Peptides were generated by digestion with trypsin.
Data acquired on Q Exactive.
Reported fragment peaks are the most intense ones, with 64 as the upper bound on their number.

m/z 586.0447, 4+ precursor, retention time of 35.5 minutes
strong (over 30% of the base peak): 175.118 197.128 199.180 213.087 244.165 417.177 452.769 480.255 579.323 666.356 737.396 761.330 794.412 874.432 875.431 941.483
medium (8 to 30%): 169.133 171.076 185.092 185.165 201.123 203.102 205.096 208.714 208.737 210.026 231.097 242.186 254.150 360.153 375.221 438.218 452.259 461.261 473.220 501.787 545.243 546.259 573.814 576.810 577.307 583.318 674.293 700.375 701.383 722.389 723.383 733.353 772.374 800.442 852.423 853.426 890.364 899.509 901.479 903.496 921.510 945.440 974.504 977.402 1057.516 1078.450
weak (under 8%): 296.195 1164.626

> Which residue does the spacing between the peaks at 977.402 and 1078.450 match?
Difference 101.048, in line with threonine (T) (residue mass 101.048).

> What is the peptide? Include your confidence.
1) KVVHDAVATVSGVTSESEGEDPK	very strong

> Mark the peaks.
244.165 y2 +PK, 674.293 y6, 761.330 y7 +S, 890.364 y8 +E, 977.402 y9 +S, 1078.450 y10 +T, 579.323 b5, 375.221 b7(2+) +AV, 921.510 b9 +AT, 461.261 b9(2+), 1164.626 b12 +VSG, 903.496 b9-H2O, 452.259 b9-H2O(2+), 501.787 b10-H2O(2+), 573.814 b12-H2O(2+)

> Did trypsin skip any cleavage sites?
The chain stayed uncut after K1, which makes 1.

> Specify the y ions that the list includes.
y2, y6, y7, y8, y9 and y10.

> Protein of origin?
SpoIIIJ-associated protein (RAM_48010, A0A9R0PGQ1), residues 153 to 175.